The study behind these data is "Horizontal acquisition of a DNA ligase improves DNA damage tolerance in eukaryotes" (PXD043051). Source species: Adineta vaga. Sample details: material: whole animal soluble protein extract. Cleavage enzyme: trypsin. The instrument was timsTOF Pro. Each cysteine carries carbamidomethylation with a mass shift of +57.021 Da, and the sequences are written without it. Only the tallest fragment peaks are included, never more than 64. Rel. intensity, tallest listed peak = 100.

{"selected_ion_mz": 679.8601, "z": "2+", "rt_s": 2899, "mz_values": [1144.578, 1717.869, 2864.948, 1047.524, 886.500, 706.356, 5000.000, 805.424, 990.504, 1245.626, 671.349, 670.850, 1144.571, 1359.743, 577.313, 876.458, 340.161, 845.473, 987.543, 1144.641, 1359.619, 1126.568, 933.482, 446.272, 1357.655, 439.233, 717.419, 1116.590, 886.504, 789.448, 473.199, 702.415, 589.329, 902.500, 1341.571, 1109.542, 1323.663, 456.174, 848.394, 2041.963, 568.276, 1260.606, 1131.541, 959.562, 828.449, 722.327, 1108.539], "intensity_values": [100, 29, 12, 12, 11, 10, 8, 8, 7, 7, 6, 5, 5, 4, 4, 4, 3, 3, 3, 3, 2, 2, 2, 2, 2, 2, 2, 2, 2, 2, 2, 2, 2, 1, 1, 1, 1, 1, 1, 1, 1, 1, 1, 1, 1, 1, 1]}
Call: LTPGGGAVEMALSR [99%]
Mods: none; Elemental formula: C57H99N17O19S; Theoretical neutral mass: 1357.7024 Da; Precursor mass error: +2.4 ppm; Share of listed intensity explained: 61%; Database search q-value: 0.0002; Observed mass: 1357.706 Da
Identified fragments: y4 446.272, y5 577.313, y6 706.356, y7 805.424, y8 876.458, y9 933.482, y10 990.504, y11 1047.524, y12 1144.578, y13 1245.626, y12-18 1126.568, precursor-18^2 670.850, precursor-17^2 671.349, internal PGGGA 340.161, internal PGGGAV 439.233